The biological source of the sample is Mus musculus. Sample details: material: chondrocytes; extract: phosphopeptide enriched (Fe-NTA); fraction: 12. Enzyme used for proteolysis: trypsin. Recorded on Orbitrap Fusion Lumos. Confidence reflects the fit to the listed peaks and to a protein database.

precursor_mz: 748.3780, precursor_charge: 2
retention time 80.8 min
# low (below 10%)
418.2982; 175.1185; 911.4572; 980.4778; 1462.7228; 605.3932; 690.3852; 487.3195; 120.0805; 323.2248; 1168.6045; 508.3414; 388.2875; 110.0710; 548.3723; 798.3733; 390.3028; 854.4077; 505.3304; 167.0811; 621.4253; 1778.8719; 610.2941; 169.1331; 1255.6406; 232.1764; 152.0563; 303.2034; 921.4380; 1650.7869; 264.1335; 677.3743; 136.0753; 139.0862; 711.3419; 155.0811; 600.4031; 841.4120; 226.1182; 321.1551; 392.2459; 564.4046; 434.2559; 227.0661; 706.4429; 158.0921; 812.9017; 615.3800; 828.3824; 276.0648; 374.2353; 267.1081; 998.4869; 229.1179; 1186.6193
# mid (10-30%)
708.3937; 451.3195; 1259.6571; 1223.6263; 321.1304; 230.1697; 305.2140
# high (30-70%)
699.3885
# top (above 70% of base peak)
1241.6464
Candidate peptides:
* [TMTpro]-IS[Phospho]ISTSGGSFR, probability 99%
PTMs: a TMTpro tag on the N-terminus and phosphorylation on S2 | Elemental formula: C55[13C]7H104N15[15N]2O23P | Error: +0.7 ppm | Explained intensity: 26% | Source protein: Keratin, type II cytoskeletal 5 (KRT5, P13647) | Order not shown by the fragments: S6-F10
What each peak is: 120.0805 [imm. F] | 158.0921 [y1-NH3] | 175.1185 [y1] | 305.2140 [tag ion] | 390.3028 [a1] | 418.2982 [b1] | 487.3195 [b2-H3PO4] | 600.4031 [b3-H3PO4] | 610.2941 [y6] | 699.3885 [parent-H3PO4 2+] | 711.3419 [y7] | 798.3733 [y8] | 911.4572 [y9] | 980.4778 [y10-H3PO4]